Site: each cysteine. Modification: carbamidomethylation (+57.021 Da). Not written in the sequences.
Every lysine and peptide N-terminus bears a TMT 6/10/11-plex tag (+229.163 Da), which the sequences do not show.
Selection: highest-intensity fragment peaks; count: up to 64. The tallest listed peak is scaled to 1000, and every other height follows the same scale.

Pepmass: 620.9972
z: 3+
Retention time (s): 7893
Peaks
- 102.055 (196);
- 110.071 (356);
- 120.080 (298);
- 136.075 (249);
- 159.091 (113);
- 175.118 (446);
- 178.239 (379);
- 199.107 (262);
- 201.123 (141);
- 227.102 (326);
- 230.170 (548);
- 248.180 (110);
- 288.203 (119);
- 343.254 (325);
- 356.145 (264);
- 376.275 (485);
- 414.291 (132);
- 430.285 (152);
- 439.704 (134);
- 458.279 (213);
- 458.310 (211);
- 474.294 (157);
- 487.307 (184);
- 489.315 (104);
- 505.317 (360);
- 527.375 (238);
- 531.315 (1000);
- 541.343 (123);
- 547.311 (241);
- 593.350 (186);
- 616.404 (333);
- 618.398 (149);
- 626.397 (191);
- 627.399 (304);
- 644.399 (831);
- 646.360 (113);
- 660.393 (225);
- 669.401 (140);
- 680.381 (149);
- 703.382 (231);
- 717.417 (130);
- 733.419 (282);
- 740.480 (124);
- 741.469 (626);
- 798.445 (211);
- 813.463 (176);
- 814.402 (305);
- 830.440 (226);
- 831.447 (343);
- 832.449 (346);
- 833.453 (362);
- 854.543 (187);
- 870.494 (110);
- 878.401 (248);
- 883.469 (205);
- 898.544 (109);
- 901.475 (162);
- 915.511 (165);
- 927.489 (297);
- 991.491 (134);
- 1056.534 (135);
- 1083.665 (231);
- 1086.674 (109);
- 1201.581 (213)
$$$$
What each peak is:
175.118	y1+ +R
288.203	y2+ +L
458.310	y4+ +GL
991.491	y8+
343.254	b1+ +I
474.294	b2+ +M
531.315	b3+ +G
644.399	b4+ +I
870.494	b6+ +PE
541.343	y5-CH4SO+
669.401	y6-CH4SO+
798.445	y7-CH4SO+
927.489	y8-CH4SO+
1056.534	y9-CH4SO+
616.404	a4+
356.145	int(PEE)
102.055	immonium E
230.170	whole tag
Sequence: IMGIPEEEQM[+15.9949]GLLR
P(correct): 0.99
Could also be: none found
PTMs: oxidation on M10
Theoretical neutral mass: 1859.9688 Da
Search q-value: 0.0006
Neutral mass: 1859.970 Da
Stretches of unproven order: P5-E6, E7-M10, G11-L12

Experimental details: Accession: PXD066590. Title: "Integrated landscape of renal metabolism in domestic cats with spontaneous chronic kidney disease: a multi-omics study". The sample was taken from Felis catus. The digestion used trypsin. The instrument was Orbitrap Fusion Lumos.